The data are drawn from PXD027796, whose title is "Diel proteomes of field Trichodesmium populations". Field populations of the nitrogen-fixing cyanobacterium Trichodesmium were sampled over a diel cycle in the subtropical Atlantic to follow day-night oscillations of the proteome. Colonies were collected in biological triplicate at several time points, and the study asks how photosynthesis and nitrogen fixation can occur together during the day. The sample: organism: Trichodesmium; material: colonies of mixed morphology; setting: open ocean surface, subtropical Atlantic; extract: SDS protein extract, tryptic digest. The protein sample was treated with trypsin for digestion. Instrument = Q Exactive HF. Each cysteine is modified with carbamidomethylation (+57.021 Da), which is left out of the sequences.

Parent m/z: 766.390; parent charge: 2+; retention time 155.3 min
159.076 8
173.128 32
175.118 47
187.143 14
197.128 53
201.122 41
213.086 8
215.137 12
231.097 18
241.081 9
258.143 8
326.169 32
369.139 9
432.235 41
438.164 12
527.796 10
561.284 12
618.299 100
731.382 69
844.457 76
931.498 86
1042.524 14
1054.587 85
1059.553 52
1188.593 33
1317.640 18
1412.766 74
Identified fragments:
- y5, 618.299
- y6 +I, 731.382
- y7 +L, 844.457
- y9 +SQ, 1059.553
- y10 +E, 1188.593
- y11 +E, 1317.640
- b2 +IT, 215.137
- y9-NH3, 1042.524
- b2-H2O, 197.128
- b3-H2O, 326.169
- a2, 187.143
- int(TE-H2O), 213.086
- int(TE), 231.097
Call: ITEESQLIYNGHK (confident)
Calculated monoisotopic mass: 1530.7678 Da | Explained intensity: 51% | Order not fixed by the main ion series: I1-T2, S5-Q6, Y9-K13